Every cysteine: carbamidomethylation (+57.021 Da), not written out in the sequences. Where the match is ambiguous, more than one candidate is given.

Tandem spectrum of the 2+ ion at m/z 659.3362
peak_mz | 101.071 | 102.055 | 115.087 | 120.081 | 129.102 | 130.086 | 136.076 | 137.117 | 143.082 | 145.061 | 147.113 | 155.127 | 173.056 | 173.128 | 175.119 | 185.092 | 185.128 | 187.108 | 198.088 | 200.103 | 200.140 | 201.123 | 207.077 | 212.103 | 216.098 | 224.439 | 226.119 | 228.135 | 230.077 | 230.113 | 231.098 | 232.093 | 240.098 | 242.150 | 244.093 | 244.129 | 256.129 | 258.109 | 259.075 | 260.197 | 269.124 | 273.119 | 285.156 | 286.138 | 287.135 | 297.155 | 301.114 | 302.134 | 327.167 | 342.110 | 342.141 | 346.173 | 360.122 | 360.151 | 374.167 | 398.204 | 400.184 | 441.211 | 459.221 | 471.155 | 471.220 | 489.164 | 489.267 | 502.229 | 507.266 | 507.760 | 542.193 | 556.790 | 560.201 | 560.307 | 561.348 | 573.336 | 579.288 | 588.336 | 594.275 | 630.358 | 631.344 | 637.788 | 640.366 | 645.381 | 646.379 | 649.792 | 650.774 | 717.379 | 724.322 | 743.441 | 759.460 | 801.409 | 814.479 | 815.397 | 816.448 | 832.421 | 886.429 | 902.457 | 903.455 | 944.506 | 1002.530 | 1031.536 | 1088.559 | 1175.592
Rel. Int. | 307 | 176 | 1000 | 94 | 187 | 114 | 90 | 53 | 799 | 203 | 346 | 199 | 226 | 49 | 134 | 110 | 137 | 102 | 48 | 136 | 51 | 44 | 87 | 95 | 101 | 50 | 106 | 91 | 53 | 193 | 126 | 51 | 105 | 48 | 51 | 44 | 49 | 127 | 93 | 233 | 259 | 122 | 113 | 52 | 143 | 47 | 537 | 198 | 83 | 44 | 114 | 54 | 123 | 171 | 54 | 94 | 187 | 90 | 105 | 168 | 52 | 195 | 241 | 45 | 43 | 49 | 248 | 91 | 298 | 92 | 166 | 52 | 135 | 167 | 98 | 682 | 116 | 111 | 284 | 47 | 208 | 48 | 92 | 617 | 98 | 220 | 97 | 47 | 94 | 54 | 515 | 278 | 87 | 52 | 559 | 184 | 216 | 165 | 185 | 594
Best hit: [+43.0058]-VSGSQVEVNDIK
Estimated confidence: 0.99
Formula: C54H92N16O22
Theoretical neutral mass: 1316.6572 Da
Precursor error: +0.5 ppm
Precursor neutral mass: 1316.658 Da
Assignments:
| m/z | ion |
|---|---|
| 101.071 | imm. Q |
| 102.055 | imm. E |
| 115.087 | a1 |
| 129.102 | y1-H2O |
| 130.086 | y1-NH3 |
| 143.082 | b1 |
| 147.113 | y1 |
| 212.103 | b2-H2O |
| 230.113 | b2 |
| 232.093 | SGS internal |
| 260.197 | y2 |
| 269.124 | b3-H2O |
| 273.119 | GSQ internal |
| 287.135 | b3 |
| 346.173 | a4 |
| 360.151 | SGSQ internal |
| 374.167 | b4 |
| 489.267 | y4 |
| 502.229 | b5 |
| 507.266 | y9-H2O(2+) |
| 507.760 | y9-NH3(2+) |
| 579.288 | y11-H2O(2+) |
| 588.336 | y5 |
| 717.379 | y6 |
| 816.448 | y7 |
| 944.506 | y8 |
| 1031.536 | y9 |
| 1088.559 | y10 |
| 1175.592 | y11 |

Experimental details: Species sampled: Homo sapiens. Experimental condition: material: cells; strain: 143B.TK- and its rho0 derivative (mixed); method: SILAC labelling, Q Exactive; silac mix: rho0 cells versus parental 143B.TK- cells. The enzyme used for digestion was trypsin. The experiment used HCD for fragmentation.